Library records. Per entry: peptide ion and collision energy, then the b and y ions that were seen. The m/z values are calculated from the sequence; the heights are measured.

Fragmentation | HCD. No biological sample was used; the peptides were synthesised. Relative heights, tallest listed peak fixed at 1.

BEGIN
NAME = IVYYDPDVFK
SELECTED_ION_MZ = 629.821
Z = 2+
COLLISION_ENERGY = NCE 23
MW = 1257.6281
m/z | abundance | Ion
213.160 | 0.48 | b2
294.181 | 0.04 | y2
376.223 | 0.10 | b3
393.250 | 0.02 | y3
523.745 | 0.25 | y8²⁺
573.279 | 0.02 | y9²⁺
605.329 | 0.16 | y5
654.313 | 0.02 | b5
720.356 | 0.15 | y6
883.420 | 0.25 | y7
1046.483 | 1.00 | y8
1145.551 | 0.07 | y9
END

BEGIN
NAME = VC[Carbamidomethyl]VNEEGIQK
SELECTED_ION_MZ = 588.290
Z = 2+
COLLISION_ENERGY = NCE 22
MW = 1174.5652
m/z | abundance | Ion
260.106 | 1.00 | b2
275.171 | 0.10 | y2
359.175 | 0.22 | b3
388.255 | 0.02 | y3
445.277 | 0.11 | y4
458.740 | 0.02 | y8²⁺
473.218 | 0.04 | b4
538.756 | 0.55 | y9²⁺
574.320 | 0.12 | y5
602.260 | 0.05 | b5
703.362 | 0.09 | y6
731.303 | 0.03 | b6
817.405 | 0.42 | y7
901.408 | 0.03 | b8
916.473 | 0.75 | y8
1029.467 | 0.03 | b9
1076.504 | 0.07 | y9
END

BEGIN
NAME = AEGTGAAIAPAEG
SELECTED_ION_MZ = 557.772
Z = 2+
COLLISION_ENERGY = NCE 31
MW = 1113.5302
m/z | abundance | Ion
201.087 | 0.26 | b2
205.082 | 0.16 | y2
258.108 | 0.08 | b3
276.119 | 0.11 | y3
359.156 | 0.04 | b4
373.172 | 1.00 | y4
416.178 | 0.05 | b5
444.209 | 0.50 | y5
487.215 | 0.09 | b6
628.330 | 0.02 | y7
671.336 | 0.20 | b8
742.373 | 0.25 | b9
839.426 | 0.04 | b10
910.463 | 0.07 | b11
END

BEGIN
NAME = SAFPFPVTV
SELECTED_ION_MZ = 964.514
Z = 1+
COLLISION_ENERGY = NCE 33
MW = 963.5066
m/z | abundance | Ion
159.076 | 0.03 | b2
219.134 | 0.41 | y2
306.145 | 0.16 | b3
318.202 | 0.05 | y3
403.198 | 0.21 | b4
415.255 | 1.00 | y4
550.266 | 0.04 | b5
562.324 | 0.12 | y5
647.319 | 0.02 | b6
659.376 | 0.18 | y6
746.387 | 0.02 | b7
806.445 | 0.05 | y7
END

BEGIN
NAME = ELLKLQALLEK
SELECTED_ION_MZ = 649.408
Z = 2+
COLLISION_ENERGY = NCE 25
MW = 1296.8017
m/z | abundance | Ion
147.113 | 0.42 | y1
243.134 | 0.38 | b2
276.155 | 0.37 | y2
356.218 | 0.16 | b3
389.239 | 0.25 | y3
471.803 | 0.42 | y8²⁺
484.313 | 0.07 | b4
502.324 | 0.17 | y4
528.345 | 0.93 | y9²⁺
573.361 | 0.32 | y5
576.355 | 0.05 | b10²⁺
584.887 | 0.27 | y10²⁺
597.397 | 0.19 | b5
701.419 | 0.43 | y6
725.456 | 0.15 | b6
796.493 | 0.15 | b7
814.503 | 1.00 | y7
909.577 | 0.21 | b8
942.598 | 0.68 | y8
1022.661 | 0.28 | b9
1151.703 | 0.30 | b10
END

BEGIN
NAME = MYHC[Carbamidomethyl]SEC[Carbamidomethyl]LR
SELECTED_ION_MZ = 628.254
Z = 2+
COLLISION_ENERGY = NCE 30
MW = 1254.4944
m/z | abundance | Ion
175.119 | 0.05 | y1
295.111 | 0.01 | b2
432.170 | 0.20 | b3
448.234 | 0.04 | y3
481.203 | 1.00 | y7²⁺
562.734 | 0.19 | y8²⁺
577.276 | 0.04 | y4
664.308 | 0.24 | y5
824.339 | 0.60 | y6
961.398 | 0.25 | y7
1124.461 | 0.04 | y8
END

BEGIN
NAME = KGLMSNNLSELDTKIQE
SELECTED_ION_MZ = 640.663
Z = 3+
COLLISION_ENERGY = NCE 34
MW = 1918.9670
m/z | abundance | Ion
148.060 | 0.62 | y1
186.124 | 0.05 | b2
276.119 | 0.10 | y2
299.208 | 0.09 | b3
316.165 | 0.02 | b6²⁺
373.187 | 0.19 | b7²⁺
389.203 | 0.07 | y3
429.729 | 0.07 | b8²⁺
430.248 | 0.26 | b4
473.245 | 0.08 | b9²⁺
517.298 | 0.20 | y4
618.346 | 0.34 | y5
631.323 | 0.24 | b6
702.354 | 0.02 | y12²⁺
733.373 | 0.43 | y6
745.366 | 1.00 | b7
822.935 | 0.06 | b15²⁺
846.457 | 0.21 | y7
858.450 | 0.24 | b8
896.443 | 0.06 | y16²⁺
945.482 | 0.09 | b9
975.499 | 0.09 | y8
1062.531 | 0.13 | y9
1074.525 | 0.17 | b10
END

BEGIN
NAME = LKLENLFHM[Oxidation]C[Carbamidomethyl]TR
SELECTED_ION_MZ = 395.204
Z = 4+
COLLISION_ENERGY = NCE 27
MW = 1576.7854
m/z | abundance | Ion
175.119 | 0.11 | y1
242.186 | 0.16 | b2
242.660 | 0.02 | b4²⁺
276.167 | 0.06 | y2
292.120 | 0.04 | y4²⁺
327.486 | 0.04 | y7³⁺
355.270 | 0.05 | b3
360.649 | 0.63 | y5²⁺
434.184 | 1.00 | y6²⁺
436.197 | 0.20 | y3
468.565 | 0.04 | b11³⁺
484.313 | 0.14 | b4
488.908 | 0.39 | y11³⁺
490.726 | 0.24 | y7²⁺
547.747 | 0.14 | y8²⁺
583.233 | 0.39 | y4
598.356 | 0.19 | b5
612.268 | 0.14 | y9²⁺
668.810 | 0.11 | y10²⁺
720.292 | 0.17 | y5
867.360 | 0.06 | y6
END

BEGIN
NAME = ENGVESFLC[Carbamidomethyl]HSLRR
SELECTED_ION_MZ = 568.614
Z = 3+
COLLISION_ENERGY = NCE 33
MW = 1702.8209
m/z | abundance | Ion
175.119 | 0.14 | y1
244.093 | 0.03 | b2
301.114 | 0.03 | b3
334.701 | 0.02 | y5²⁺
414.716 | 0.04 | y6²⁺
471.259 | 0.07 | y7²⁺
544.793 | 0.15 | y8²⁺
588.309 | 0.55 | y9²⁺
652.830 | 1.00 | y10²⁺
702.364 | 0.10 | y11²⁺
730.875 | 0.40 | y12²⁺
787.896 | 0.05 | y13²⁺
END

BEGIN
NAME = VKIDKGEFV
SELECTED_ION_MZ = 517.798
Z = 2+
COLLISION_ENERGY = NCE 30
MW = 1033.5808
m/z | abundance | Ion
118.086 | 0.20 | y1
228.171 | 0.32 | b2
265.155 | 0.16 | y2
341.255 | 0.09 | b3
385.724 | 0.03 | b7²⁺
456.282 | 0.04 | b4
459.258 | 0.20 | b8²⁺
468.263 | 0.72 | y8²⁺
579.314 | 0.10 | y5
584.377 | 0.03 | b5
641.398 | 0.01 | b6
694.341 | 0.23 | y6
770.441 | 0.10 | b7
807.425 | 1.00 | y7
917.509 | 0.21 | b8
935.520 | 0.10 | y8
END

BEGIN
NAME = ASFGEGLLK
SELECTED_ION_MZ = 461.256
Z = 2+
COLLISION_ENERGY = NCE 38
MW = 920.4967
m/z | abundance | Ion
147.113 | 0.40 | y1
159.076 | 0.29 | b2
260.197 | 0.57 | y2
373.281 | 0.09 | y3
430.302 | 0.35 | y4
559.345 | 0.14 | y5
616.366 | 1.00 | y6
763.435 | 0.27 | y7
850.467 | 0.10 | y8
END

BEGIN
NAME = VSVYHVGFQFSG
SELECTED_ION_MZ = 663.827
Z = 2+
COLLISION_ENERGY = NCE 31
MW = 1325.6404
m/z | abundance | Ion
163.071 | 0.76 | y2
187.108 | 0.33 | b2
286.176 | 0.04 | b3
310.140 | 0.30 | y3
438.198 | 0.03 | y4
445.232 | 0.04 | b8²⁺
509.261 | 0.21 | b9²⁺
582.795 | 0.10 | b10²⁺
586.298 | 0.39 | b5
626.311 | 0.05 | b11²⁺
685.367 | 0.39 | b6
741.357 | 0.04 | y7
742.388 | 0.16 | b7
878.416 | 0.08 | y8
889.457 | 0.42 | b8
1017.515 | 1.00 | b9
1041.479 | 0.13 | y9
1140.547 | 0.09 | y10
1164.584 | 0.23 | b10
1227.579 | 0.09 | y11
END

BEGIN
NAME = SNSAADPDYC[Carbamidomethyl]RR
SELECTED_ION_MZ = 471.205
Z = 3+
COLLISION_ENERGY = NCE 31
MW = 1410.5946
m/z | abundance | Ion
175.119 | 0.02 | y1
202.082 | 0.11 | b2
289.114 | 0.01 | b3
327.661 | 0.20 | y4²⁺
433.701 | 1.00 | y6²⁺
491.214 | 0.04 | y7²⁺
526.733 | 0.20 | y8²⁺
562.251 | 0.11 | y9²⁺
605.767 | 0.26 | y10²⁺
662.789 | 0.01 | y11²⁺
END